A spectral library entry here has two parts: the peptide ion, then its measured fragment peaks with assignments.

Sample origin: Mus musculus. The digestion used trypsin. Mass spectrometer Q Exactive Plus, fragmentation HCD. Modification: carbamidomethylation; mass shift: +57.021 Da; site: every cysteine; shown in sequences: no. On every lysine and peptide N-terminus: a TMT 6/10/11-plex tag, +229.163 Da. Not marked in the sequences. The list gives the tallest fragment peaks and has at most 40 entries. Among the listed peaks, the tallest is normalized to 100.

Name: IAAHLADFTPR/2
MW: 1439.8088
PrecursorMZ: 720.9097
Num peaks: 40
110.0713 28 imm. H
120.0807 15 imm. F
136.0753 14
140.0814 8
158.0919 8 y1-NH3
175.1184 23 y1
188.1590 8
212.1387 7
230.1694 100 intact tag
248.1799 14
255.1442 35 y2-NH3
272.1707 18 y2
280.1393 11 int AAH
311.6963 25
315.2583 27 a1
343.2530 34 b1
368.2385 8 b5^2+
376.2744 14
414.2899 32 b2
421.7209 7
447.3115 9
461.2698 25 b7^2+
471.3117 6
476.2599 16
485.3268 34 b3
502.2753 10 y4-H2O
520.2861 56 y4
594.3906 10 a4
622.3851 23 b4
698.8951 7
706.3492 7 y6
735.4687 10 b5
921.5311 18 b7
956.4899 6 y8
1027.5277 8 y9
1098.5654 15 y10
1282.6841 7
1283.6880 15
1285.6926 13
1286.6963 13
Chance of being right: 99%

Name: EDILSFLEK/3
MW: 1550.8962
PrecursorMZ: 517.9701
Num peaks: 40
103.0544 4
120.0807 100 imm. F
136.0753 3
183.1123 4
207.1121 14 int SF-CO
215.1382 5 int LE-CO
230.1694 21 intact tag
233.1641 10 int FL-CO
235.1068 3 int SF
243.1330 2 int LE
244.1568 3 y2-H2O^2+
248.1798 3
261.1590 2 int FL
280.1667 2
331.2162 2 a1
359.2115 5 b1
376.2744 48 y1
385.2167 3
394.2216 2
402.2521 2
473.2358 2
474.2383 71 b2
487.3062 10 y2-H2O
504.3139 3
505.3167 71 y2
559.3269 7 a3
587.3220 48 b3
618.4004 27 y3
672.4099 4 a4
700.4053 24 b4
757.4247 2
759.4419 4 a5
765.4681 5 y4
769.4262 40 b5-H2O
787.4367 21 b5
852.4995 4 y5
888.4986 2
906.5102 3 a6
916.4942 6 b6-H2O
934.5043 4 b6
Chance of being right: 99%

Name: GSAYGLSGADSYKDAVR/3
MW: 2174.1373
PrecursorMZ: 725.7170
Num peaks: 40
110.0714 12
120.0806 9
136.0753 31 imm. Y
143.1177 6
158.0918 9 y1-NH3
175.1185 61 y1
176.1589 7
188.1589 8
230.1695 100 intact tag
248.1800 16
287.1907 10 b1
344.2119 8
345.2234 57 y3
374.2226 13 b2
376.2742 24
417.2650 7 a3
445.2598 18 b3
463.3065 14
530.3464 6
534.3055 50 y7^2+
534.3442 11
580.3269 9 a4
608.3207 12 b4
665.3434 36 b5
693.4109 21
719.7156 7 prec-H2O^3+
723.3829 8 int DSYK
750.4318 6 a6
778.4275 16 b6
866.4583 6
915.9637 22 b14^2+
922.4829 7 b8
951.4861 7 b15^2+
1001.5065 9
1009.0089 10
1009.5068 15
1010.0089 24
1010.5126 34
1067.6016 6 y7
1108.5427 19 b10
Chance of being right: 99%

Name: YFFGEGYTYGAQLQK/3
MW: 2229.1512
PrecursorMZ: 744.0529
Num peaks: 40
101.0709 16 imm. Q
120.0804 16 imm. F
136.0750 100 imm. Y
175.1180 20
183.1119 21
197.1275 13
201.1223 19
221.0909 10 int GY
230.1690 47 intact tag
237.1219 12 int YT-CO
242.1486 9 int QL
245.1271 10
248.1794 11
265.1168 8 int YT
298.1381 83
304.1274 10 int GYT-H2O
317.1815 10
322.1378 10 int GYT
376.2736 56 y1
383.2270 13
393.2312 13 b1
467.2954 11
484.3217 29
487.3038 13 y2-NH3
504.3317 46 y2
540.2992 16 b2
574.7996 18
617.4153 30 y3
687.3661 13 b3
690.3764 11
841.5242 90
873.4286 18 b5
873.5293 10 y6
930.4501 31 b6
952.5601 9
969.5822 19
1055.4377 13
1083.4323 12
1093.5115 14 b7
1176.5502 12 b8-H2O
Chance of being right: 99%

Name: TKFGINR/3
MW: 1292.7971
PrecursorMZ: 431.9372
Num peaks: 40
112.0866 12 imm. R-NH3
120.0806 7 imm. F
158.0918 13 y1-NH3
175.1181 56 y1
176.1586 9
188.1585 12
203.1575 8
229.1649 11
230.1691 97 intact tag
248.1794 30
272.1340 17 y2-NH3
279.1323 7
329.7527 9
330.7422 7
344.7394 20 b2^2+
399.2783 69
401.2811 7
404.2759 12
410.2676 18
418.2747 13 b3^2+
425.9333 8 prec-H2O^3+
426.2625 15 prec-NH3^3+
446.7844 65 b4^2+
459.2657 7 y4
482.2971 8 y6^2+
489.3289 29
503.3253 18 b5^2+
532.8221 21
536.3372 7
559.8262 11
560.3309 16
560.8433 14
568.3391 39
568.8394 100
580.4381 9
606.3320 10 y5
735.4324 7
977.5403 8
979.5455 21
983.5693 12
Chance of being right: 99%